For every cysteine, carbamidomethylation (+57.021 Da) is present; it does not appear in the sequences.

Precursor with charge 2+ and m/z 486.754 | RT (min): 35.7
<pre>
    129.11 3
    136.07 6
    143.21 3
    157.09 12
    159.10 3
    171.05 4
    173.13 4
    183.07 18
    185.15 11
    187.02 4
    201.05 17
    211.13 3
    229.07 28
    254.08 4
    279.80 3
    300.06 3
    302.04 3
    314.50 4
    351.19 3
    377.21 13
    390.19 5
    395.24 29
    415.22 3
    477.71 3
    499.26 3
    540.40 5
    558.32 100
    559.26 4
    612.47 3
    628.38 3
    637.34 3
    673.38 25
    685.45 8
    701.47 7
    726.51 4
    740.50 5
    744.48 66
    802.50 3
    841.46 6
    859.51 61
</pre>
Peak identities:
ion	m/z
immonium Y	136.07
y1	185.15
a2	201.05
b2-18	211.13
b2	229.07
y4^2+	279.80
b3	300.06
y3-18	377.21
y3	395.24
b4	415.22
y4	558.32
y4 13C	559.26
y5	673.38
y6	744.48
y7-18	841.46
y7	859.51
Match: LDADYPLR(+10.01)
Estimated confidence: 0.99
Formula: C37[13C]6H67N7[15N]4O14 | Theoretical neutral mass: 971.4952 Da | Share of listed intensity explained: 76% | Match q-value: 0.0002 | Species: Homo sapiens | Neutral mass: 971.493 Da

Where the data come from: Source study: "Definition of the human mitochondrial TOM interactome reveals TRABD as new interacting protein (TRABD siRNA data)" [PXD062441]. Species of origin: Homo sapiens. Sample details: strain: HEK293 Flp-In T-REx; material: whole cell lysate; medium: SILAC DMEM high glucose with 10% dialyzed FBS; time: 72 h after siRNA transfection; silac mix: TRABD siRNA versus non-targeting siRNA. Peptides were generated by digestion with trypsin. Instrument: Orbitrap Ascend (fragmentation by HCD). Expect fragment mass errors of up to 0.5 m/z.